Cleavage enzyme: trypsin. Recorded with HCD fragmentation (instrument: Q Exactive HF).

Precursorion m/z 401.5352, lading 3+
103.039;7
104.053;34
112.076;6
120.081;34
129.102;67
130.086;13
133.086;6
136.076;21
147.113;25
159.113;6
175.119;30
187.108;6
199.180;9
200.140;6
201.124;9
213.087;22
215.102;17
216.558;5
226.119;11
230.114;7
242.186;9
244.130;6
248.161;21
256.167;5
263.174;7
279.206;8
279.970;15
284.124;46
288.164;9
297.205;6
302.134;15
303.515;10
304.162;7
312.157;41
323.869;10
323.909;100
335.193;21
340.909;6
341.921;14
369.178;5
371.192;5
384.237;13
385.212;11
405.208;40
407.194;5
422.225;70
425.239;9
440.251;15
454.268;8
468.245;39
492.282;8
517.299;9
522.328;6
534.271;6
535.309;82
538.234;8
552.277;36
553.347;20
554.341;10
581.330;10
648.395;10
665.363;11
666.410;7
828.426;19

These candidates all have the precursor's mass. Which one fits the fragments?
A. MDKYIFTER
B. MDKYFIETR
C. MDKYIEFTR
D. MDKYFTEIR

MDKYIFTER, candidate A. b and y ions matched in the spectrum: 7 for A, 5 for B, 5 for C and 4 for D.

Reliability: 99%
Annotation: y1 (175.119) | y2 (304.162) | y3 (405.208) | y4 (552.277) | y5 (665.363) | y6 (828.426) | b4 (538.234) | y4-H2O (534.271) | int. DKY (407.194) | Imm-M (104.053) | Imm-F (120.081) | Imm-Y (136.076)